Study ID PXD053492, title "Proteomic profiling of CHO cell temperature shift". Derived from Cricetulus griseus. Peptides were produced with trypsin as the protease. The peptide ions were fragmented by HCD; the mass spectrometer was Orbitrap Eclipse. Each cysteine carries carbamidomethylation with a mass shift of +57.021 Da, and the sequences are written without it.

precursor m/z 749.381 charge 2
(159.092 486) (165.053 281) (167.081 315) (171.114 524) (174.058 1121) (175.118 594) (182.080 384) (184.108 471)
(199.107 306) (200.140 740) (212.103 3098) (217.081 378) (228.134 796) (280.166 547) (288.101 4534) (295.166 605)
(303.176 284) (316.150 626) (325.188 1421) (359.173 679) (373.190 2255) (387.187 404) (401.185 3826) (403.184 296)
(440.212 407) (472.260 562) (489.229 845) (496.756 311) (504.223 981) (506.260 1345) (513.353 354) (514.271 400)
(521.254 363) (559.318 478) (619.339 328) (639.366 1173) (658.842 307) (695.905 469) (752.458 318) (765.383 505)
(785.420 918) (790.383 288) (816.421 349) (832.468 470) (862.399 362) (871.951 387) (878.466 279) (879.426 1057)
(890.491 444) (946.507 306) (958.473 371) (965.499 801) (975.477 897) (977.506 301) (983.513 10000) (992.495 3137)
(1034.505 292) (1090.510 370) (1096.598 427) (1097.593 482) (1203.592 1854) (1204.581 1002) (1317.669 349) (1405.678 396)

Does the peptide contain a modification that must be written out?
Modifications to report: none.

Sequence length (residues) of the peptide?
12 residues.

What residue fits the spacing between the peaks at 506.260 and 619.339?
Peak-to-peak difference 113.079; matches leucine or isoleucine (L/I), residue mass 113.084.

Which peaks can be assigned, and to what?
mz,ion
182.08,y1
295.17,y2
506.26,y4
619.34,y5
977.51,y8
521.25,b4
765.38,b6
879.43,b7
440.21,b7++
992.50,b8
496.76,b8++
1203.59,b10
658.84,b11++
489.23,y4-NH3
504.22,b4-NH3
862.40,b7-NH3
975.48,b8-NH3
325.19,internal NLP
359.17,internal NPF

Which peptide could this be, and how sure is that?
KFMNPFNLPNLY
Estimated confidence: 0.99

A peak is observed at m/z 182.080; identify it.
It is y1 at m/z 182.080: the last residue (Y), charge 1+.

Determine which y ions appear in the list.
y1, y2, y4, y5 and y8.